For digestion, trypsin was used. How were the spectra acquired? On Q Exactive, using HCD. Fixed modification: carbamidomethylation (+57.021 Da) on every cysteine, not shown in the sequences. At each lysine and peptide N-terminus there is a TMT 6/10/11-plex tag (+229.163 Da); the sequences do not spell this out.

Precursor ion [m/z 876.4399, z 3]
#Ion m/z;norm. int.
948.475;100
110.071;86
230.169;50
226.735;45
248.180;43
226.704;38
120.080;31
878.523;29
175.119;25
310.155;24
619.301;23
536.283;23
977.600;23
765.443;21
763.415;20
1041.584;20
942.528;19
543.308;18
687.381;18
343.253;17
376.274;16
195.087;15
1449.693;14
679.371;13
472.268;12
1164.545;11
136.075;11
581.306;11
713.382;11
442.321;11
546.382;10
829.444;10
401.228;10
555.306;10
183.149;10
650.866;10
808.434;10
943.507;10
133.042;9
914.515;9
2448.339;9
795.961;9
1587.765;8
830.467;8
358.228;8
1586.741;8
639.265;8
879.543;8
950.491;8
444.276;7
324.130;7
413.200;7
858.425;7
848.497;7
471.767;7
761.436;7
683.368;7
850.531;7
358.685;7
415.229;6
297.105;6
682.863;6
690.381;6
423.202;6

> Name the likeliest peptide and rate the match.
{"QNM[Oxidation]PLLVHGEVTDPSIDVFDR": "good, 90%"}

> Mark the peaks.
110.071  imm(H)
120.080  imm(F)
175.119  y1+
230.169  cleaved tag
324.130  internal-HGE
358.228  b1+
413.200  internal-VTDP
423.202  internal-VHGE
444.276  a2+
472.268  b2+
536.283  y4+
555.306  b3-CH4SO+
619.301  b3+
682.863  b10++
683.368  b10++ M+1
765.443  b5-CH4SO+
829.444  b5+
878.523  b6-CH4SO+
942.528  b6+
948.475  y8+
977.600  b7-CH4SO+
1041.584  b7+
1164.545  y10+
1449.693  y13+
1586.741  y14+
1587.765  y14+ M+1

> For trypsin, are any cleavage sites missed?
Zero.

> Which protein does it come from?
Dihydroorotase, mitochondrial (PYR4, O04904), residues 161 to 181.